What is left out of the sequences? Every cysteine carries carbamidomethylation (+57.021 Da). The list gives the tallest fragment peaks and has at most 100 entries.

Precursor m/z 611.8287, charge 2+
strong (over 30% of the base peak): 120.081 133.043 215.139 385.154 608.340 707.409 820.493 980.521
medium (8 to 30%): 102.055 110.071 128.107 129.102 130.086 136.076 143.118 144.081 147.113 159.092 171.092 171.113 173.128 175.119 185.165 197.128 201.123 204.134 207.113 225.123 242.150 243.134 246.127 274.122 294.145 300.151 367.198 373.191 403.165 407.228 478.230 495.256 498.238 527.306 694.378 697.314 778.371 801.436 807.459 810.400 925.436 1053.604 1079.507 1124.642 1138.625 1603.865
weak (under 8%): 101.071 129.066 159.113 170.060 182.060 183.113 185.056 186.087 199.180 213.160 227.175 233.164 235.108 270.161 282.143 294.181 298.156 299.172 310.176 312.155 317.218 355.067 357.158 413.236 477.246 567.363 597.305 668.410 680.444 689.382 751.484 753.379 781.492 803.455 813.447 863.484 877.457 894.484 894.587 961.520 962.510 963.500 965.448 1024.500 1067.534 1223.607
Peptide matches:
1. EICLVLQGYK [confident, 99%]
PTMs: only the fixed ones; Formula: C55H91N13O16S; Calculated mass: 1221.6427 Da; Share of listed intensity explained: 58%
Fragment ions:
  101.071 imm(Q)
  102.055 a1
  129.102 y1-18
  130.086 y1-17
  133.043 imm(C(cam))
  136.076 imm(Y)
  147.113 y1
  185.165 internal LV-28
  186.087 internal QG
  213.160 internal LV
  215.139 a2
  225.123 b2-18
  242.150 internal LQ
  243.134 b2
  246.127 internal IC-28
  274.122 internal IC
  299.172 internal LQG
  310.176 y2
  367.198 y3
  373.191 internal CLV
  385.154 b3-18
  403.165 b3
  477.246 y4-18
  478.230 y4-17
  495.256 y4
  498.238 b4-18
  597.305 b5-18
  608.340 y5
  707.409 y6
  820.493 y7
  963.500 y8-17
  980.521 y8

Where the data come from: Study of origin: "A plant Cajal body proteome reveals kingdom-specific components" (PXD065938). Material from Nicotiana benthamiana was analysed. Sample conditions: material: leaf nuclear fractions and isolated Cajal bodies; extract: fluorescence-activated sorted nuclei and particles, crosslink reversed; method: label-free, Orbitrap Exploris 480, top20 HCD; pooled peak list. Cleavage enzyme: trypsin. Processing: isotope clusters collapsed and converted to charge 1; other peaks left as measured.